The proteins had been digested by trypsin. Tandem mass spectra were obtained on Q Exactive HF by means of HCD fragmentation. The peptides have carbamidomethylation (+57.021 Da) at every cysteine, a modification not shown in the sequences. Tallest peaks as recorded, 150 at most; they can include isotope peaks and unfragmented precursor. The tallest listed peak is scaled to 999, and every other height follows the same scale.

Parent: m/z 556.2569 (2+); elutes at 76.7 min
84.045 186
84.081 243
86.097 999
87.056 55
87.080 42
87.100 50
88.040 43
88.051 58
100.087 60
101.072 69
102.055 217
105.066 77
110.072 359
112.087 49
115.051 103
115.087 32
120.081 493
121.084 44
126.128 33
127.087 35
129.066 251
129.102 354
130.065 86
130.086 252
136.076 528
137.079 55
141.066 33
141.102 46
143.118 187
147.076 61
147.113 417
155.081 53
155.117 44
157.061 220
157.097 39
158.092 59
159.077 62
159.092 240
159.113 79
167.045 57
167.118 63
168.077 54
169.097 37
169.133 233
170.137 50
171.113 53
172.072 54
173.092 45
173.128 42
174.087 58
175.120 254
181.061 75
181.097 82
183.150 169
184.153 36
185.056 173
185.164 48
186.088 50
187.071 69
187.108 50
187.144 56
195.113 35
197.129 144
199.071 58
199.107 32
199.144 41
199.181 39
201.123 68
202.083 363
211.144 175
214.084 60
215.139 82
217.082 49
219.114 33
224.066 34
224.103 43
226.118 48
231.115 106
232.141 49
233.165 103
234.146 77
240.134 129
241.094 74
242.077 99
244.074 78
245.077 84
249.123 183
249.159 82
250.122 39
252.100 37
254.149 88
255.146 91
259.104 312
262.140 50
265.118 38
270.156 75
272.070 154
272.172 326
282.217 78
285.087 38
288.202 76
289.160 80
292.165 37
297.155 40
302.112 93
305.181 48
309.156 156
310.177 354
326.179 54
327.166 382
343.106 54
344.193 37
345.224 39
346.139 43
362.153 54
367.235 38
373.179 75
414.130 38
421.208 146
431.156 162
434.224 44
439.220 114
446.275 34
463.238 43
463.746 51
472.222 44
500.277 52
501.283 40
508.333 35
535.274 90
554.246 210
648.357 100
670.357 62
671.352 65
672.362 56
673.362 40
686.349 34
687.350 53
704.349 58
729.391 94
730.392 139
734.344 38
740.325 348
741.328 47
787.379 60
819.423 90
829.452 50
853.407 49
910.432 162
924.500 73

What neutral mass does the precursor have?
Neutral mass: 1110.499 Da; formula: (m/z − 1.00728) × 2.

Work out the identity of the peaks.
147.113 y1+ +K | 310.177 y2+ +Y | 439.220 y3+ +E | 554.246 y4+ +D | 740.325 y5+ +W | 853.407 y6+ +L | 910.432 y7+ +G | 202.083 b2+ +SN | 259.104 b3+ +G | 129.102 y1-H2O+ | 130.086 y1-NH3+ | 292.165 y2-H2O+ | 421.208 y3-H2O+ | 362.153 y5-NH3++ | 185.056 b2-NH3+ | 241.094 b3-H2O+ | 242.077 b3-NH3+ | 174.087 a2+ | 431.156 WDE internal | 472.222 GLWD internal | 84.045 imm(E-H2O) | 84.081 imm(K-NH3) | 86.097 imm(L/I) | 87.056 imm(N) | 88.040 imm(D) | 102.055 imm(E) | 136.076 imm(Y) | 159.092 imm(W) | 87.100 imm(L/I) isotope | 137.079 imm(Y) isotope | 741.328 y5+ isotope

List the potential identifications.
SNGLWDEYK 99%

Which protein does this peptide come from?
Cuticle collagen 12 (col-12, P20630, Caenorhabditis elegans), residues 62 to 70 (shared; other genes: 2).

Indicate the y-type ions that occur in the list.
y1, y2, y3, y4, y5, y6 and y7.

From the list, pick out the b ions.
b2 and b3.

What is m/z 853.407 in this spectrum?
Identity of m/z 853.407: y6+ - the last 6 residues (LWDEYK), charge 1+.